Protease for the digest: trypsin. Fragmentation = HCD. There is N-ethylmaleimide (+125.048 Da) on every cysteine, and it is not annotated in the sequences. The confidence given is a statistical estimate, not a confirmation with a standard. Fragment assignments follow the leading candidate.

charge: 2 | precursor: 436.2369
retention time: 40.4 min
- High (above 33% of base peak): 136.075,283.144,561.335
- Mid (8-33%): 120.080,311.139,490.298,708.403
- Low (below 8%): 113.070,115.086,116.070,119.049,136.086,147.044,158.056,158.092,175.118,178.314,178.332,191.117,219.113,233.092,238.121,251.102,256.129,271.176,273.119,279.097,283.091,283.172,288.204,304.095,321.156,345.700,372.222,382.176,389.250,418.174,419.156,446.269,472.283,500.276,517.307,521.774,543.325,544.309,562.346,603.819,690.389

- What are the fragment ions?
  y1 +R = 175.118, y2 +L = 288.204, y3 +T = 389.250, y4 +T = 490.298, y5 +A = 561.335, y6 +F = 708.403, b2 +YF = 311.139, b3 +A = 382.176, y1-NH3 = 158.092, y2-NH3 = 271.176, y3-NH3 = 372.222, y4-H2O = 472.283, y5-H2O = 543.325, y5-NH3 = 544.309, y6-H2O = 690.389, y6-H2O 2+ = 345.700, a2 = 283.144, internal FA-CO = 191.117, internal FA = 219.113, immonium F = 120.080, immonium Y = 136.075

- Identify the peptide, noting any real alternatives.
  YFATTLR
Match probability: 99%
Alternatives: none

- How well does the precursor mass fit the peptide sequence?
  Since the calculated m/z is 436.2373, the error works out to -0.8 ppm.

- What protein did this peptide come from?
  RHTO0S01e00892g1_1 (RHTO0S_01e00892g, A0A061AJN3, Rhodotorula toruloides), residues 188 to 194 (other genes whose proteins hold it: 2).